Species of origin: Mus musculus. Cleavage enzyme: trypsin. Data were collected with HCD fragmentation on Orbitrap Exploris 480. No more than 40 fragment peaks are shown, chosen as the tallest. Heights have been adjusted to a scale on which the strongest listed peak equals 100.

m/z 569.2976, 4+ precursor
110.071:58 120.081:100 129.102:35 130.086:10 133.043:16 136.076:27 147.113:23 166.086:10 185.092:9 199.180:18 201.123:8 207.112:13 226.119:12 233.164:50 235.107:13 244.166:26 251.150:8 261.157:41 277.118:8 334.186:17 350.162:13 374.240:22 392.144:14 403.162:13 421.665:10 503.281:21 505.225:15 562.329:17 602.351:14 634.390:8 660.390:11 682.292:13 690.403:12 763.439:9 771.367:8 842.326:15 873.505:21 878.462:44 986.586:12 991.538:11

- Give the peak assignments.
  110.071: Imm-H | 120.081: Imm-F | 129.102: y1-18 | 130.086: y1-17 | 133.043: Imm-C(cam) | 147.113: y1 | 185.092: a2 | 251.150: internal HI | 261.157: y2 | 334.186: internal PVH | 374.240: y3 | 421.665: b7(2+) | 503.281: y4 | 562.329: y10(2+) | 602.351: y5 | 660.390: y12(2+) | 682.292: b6 | 771.367: b14-18(2+) | 842.326: b7 | 873.505: y8 | 986.586: y9

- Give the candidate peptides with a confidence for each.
  1. DPFHANC[Carbamidomethyl]LPVHIGTLVELNK - 99%

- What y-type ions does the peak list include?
  y1, y2, y3, y4, y5, y8, y9, y10 and y12.

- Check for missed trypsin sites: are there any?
  Missed sites: 0.

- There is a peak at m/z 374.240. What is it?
  For m/z 374.240, the assignment is y3: the last 3 residues (LNK), charge 1+.